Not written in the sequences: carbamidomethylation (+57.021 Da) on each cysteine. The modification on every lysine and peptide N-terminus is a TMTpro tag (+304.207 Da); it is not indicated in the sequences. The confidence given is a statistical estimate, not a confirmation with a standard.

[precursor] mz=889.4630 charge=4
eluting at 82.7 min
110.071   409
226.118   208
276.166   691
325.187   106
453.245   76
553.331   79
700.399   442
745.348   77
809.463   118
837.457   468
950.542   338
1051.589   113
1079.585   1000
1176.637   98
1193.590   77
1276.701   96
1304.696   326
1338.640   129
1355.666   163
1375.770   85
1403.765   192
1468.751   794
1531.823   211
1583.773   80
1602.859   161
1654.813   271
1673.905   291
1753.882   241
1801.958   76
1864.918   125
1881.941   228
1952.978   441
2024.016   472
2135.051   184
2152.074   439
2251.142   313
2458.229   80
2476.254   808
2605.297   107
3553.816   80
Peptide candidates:
* FTFHLEPQVQAAQVADIPAASQRPEQDTR: 0.99
Monoisotopic mass: 3553.8238 Da; Intensity explained: 99%; From protein: Coiled-coil domain-containing protein 22 (Ccdc22, P86182); Species: Rattus norvegicus; Neutral mass: 3553.823 Da; Order not fixed by the main ion series: F1-T2, P18-R23, P24-D27, T28-R29
Peaks accounted for: b6 (1079.585); y23 (2476.254); y13 (1468.751); y2 (276.166); y19 (2024.016); b4 (837.457); b3 (700.399); y18 (1952.978); y20 (2152.074); immonium H (110.071); b5 (950.542); b8 (1304.696); y21 (2251.142); b12 (1673.905); y15 (1654.813); y16 (1753.882); y17 (1881.941); b10 (1531.823); int. PQ (226.118); b9 (1403.765); y20-NH3 (2135.051); y12 (1355.666); b11 (1602.859); y12-NH3 (1338.640); y17-NH3 (1864.918); a4 (809.463); a6 (1051.589); y24 (2605.297); int. PQV (325.187); b7 (1176.637); a8 (1276.701); a9 (1375.770); y23-H2O (2458.229); y14 (1583.773); b2 (553.331); y6 (745.348); b13 (1801.958); int. PQVQ (453.245)

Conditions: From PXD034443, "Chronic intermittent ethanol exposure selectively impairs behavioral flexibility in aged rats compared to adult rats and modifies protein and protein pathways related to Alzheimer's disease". The sample derives from Rattus norvegicus. Conditions of this sample: material: hippocampus; time: young adult (8 weeks old at start); tmt mix: ethanol gavage and water gavage rats; fraction: 5. Cleaved with trypsin. Acquisition instrument: Q Exactive HF.